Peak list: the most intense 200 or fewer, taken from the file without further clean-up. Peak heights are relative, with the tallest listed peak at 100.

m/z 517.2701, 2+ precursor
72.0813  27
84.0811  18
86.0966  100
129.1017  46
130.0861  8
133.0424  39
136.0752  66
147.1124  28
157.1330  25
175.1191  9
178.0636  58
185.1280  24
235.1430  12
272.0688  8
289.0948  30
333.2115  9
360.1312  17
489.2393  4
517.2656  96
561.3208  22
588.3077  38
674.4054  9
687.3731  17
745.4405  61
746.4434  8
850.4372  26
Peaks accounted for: 147.1124: y1, 333.2115: y3, 561.3208: y5, 674.4054: y6, 745.4405: y7, 289.0948: b2, 360.1312: b3, 129.1017: y1-H2O, 130.0861: y1-NH3, 272.0688: b2-NH3, 133.0424: a1, 517.2656: precursor²⁺, 72.0813: imm(V), 84.0811: imm(K-NH3), 86.0966: imm(L/I), 746.4434: y7 13C
Candidate peptides:
1) C[Carbamidomethyl]QAIIDSVK 0.99
PTMs: carbamidomethylation on C1
Chemical formula: C43H76N12O15S
Theoretical neutral mass: 1032.5274 Da
Precursor mass error: -1.7 ppm
Share of listed intensity explained: 65%
Bonds covered: 5 of 8
Taxon: Pseudomonas putida
Precursor neutral mass: 1032.526 Da
Residues the ladder does not order: C1-Q2, I5-D6, S7-V8
Apparently also in the isolation window: IAYVVENAR (2+), giving 175.1191: y1, 185.1280: b2, 489.2393: y4, 588.3077: y5, 687.3731: y6, 850.4372: y7

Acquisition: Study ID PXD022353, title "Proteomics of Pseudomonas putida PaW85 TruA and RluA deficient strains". Origin (species): Pseudomonas putida KT2440. The sample was digested using trypsin. Analysis was carried out on LTQ Orbitrap XL.